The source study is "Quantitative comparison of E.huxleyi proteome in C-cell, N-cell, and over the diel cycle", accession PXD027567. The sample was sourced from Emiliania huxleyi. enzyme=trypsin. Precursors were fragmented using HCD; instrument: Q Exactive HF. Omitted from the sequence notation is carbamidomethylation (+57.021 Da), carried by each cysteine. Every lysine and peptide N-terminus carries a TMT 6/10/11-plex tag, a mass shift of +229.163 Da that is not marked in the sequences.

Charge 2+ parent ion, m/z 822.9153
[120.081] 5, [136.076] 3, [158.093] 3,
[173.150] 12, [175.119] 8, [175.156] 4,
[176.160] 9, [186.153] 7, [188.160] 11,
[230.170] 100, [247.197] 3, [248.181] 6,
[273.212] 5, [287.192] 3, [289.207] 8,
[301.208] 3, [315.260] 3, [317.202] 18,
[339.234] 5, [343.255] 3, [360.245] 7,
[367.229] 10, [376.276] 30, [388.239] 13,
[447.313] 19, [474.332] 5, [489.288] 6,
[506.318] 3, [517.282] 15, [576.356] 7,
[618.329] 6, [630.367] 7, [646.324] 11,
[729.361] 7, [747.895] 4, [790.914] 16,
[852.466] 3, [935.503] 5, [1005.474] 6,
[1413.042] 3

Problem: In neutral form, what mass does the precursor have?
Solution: Neutral mass: 1643.816 Da; formula: (m/z − 1.00728) × 2.

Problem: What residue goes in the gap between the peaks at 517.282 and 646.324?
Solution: That is a gap of 129.042, so it matches glutamate (E) (residue mass 129.043).

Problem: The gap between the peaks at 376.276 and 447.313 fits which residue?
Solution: The peaks are 71.037 apart, matching alanine (A) with residue mass 71.037.

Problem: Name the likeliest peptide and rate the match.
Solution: SAEEM[+15.9949]FEEAK
Probability correct: 99%
Other contenders: none

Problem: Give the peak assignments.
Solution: 120.081 [immonium F], 230.170 [cleaved tag], 289.207 [a1+], 317.202 [b1+], 360.245 [a2+], 376.276 [y1+], 388.239 [b2+], 447.313 [y2+], 489.288 [a3+], 517.282 [b3+], 576.356 [y3+], 618.329 [a4+], 646.324 [b4+], 729.361 [b5-CH4SO+], 790.914 [precursor-CH4SO++], 852.466 [y5+], 935.503 [y6-CH4SO+], 1005.474 [b7-CH4SO+]

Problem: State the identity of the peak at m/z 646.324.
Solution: m/z 646.324: b4+, the first 4 residues (SAEE), charge 1+.

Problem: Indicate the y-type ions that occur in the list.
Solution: y1, y2, y3 and y5.

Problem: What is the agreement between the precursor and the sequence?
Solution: Against the calculated m/z of 822.9132, the error is +2.6 ppm.